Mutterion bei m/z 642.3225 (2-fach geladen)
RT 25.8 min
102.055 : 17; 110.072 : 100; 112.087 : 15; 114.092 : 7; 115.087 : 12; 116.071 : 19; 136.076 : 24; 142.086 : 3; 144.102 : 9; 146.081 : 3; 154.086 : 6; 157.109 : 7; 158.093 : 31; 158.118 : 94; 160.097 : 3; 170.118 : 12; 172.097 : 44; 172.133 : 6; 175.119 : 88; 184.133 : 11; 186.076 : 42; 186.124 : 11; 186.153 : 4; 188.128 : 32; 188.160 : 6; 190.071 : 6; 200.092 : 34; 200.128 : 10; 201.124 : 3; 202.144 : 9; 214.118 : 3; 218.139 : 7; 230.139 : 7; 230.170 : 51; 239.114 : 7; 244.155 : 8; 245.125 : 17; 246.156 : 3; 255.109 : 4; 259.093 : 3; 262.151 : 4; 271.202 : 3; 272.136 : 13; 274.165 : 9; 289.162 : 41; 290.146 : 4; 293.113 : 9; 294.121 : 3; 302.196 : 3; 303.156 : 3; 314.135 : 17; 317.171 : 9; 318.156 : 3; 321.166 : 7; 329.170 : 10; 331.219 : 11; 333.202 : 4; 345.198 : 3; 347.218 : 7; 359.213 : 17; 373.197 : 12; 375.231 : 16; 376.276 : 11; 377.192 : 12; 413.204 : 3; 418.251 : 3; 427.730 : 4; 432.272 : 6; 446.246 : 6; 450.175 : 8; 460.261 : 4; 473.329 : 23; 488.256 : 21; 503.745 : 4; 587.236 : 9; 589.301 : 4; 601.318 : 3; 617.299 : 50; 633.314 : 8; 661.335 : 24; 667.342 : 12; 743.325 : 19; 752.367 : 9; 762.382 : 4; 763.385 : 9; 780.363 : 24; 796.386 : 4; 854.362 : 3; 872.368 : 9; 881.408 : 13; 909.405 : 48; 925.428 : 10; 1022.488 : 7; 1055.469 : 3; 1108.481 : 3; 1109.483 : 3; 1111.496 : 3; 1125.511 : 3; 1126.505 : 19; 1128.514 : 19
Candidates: {"[+229.1629]-EEEYEISR": "99%"}
PTMs: a TMT 6/10/11-plex tag on the N-terminus | Elemental formula: C52[13C]4H87N12[15N]O21 | Cleavages seen: 7 of 7 | From protein: Titin (Ttn, A2ASS6) | Location: 34037-34044 | Neutral mass: 1282.630 Da | Peptide ends: one end was not made by the enzyme | Stretches of unproven order: none
Peak identities:
102.06	imm. E
112.09	imm. R-NH3
136.08	imm. Y
157.11	y1-H2O
158.09	y1-NH3
175.12	y1
230.17	cleaved tag
245.13	y2-NH3
262.15	y2
331.22	a1
359.21	b1
375.23	y3
460.26	a2
488.26	b2
589.30	a3
617.30	b3
633.31	precursor-H2O++
667.34	y5
752.37	a4
780.36	b4
796.39	y6
881.41	a5
909.41	b5
925.43	y7
1022.49	b6

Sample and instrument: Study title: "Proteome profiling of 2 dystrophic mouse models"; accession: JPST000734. The sample was prepared from Mus musculus. Sample details: strain: C57BL/6 background; material: tibialis anterior muscle; health: mixed: healthy and Duchenne muscular dystrophy models; time: 80 weeks of age; multiplexed genotypes: wild type, mdx, mdx52 (3 mice each); fraction: IEF fraction 20. Protease for the digest: trypsin. Instrument: Q Exactive, HCD.